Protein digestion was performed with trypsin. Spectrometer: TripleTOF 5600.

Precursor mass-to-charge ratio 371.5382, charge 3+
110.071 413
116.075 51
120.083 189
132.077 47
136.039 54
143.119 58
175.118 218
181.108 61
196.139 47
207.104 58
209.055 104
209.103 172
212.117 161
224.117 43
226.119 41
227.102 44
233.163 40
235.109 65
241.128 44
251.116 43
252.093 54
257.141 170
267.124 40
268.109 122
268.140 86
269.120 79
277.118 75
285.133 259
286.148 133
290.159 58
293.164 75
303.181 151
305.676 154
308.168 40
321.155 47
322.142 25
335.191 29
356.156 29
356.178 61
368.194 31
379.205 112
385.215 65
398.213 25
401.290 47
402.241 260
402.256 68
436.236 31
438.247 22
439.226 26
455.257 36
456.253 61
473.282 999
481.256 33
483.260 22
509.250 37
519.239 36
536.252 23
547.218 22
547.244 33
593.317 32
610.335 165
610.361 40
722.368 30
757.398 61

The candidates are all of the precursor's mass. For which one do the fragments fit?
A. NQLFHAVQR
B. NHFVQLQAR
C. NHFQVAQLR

A

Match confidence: firm
Labelled peaks: 110.071 (Imm-H) | 120.083 (Imm-F) | 175.118 (y1) | 181.108 (internal HA-CO) | 209.103 (internal HA) | 285.133 (internal FH) | 286.148 (y2-NH3) | 303.181 (y2) | 305.676 (y5++) | 308.168 (internal HAV) | 356.178 (b6++) | 379.205 (y6++) | 385.215 (y3-NH3) | 398.213 (internal LFH) | 402.241 (y3) | 456.253 (y4-NH3) | 473.282 (y4) | 593.317 (y5-NH3) | 610.335 (y5) | 757.398 (y6)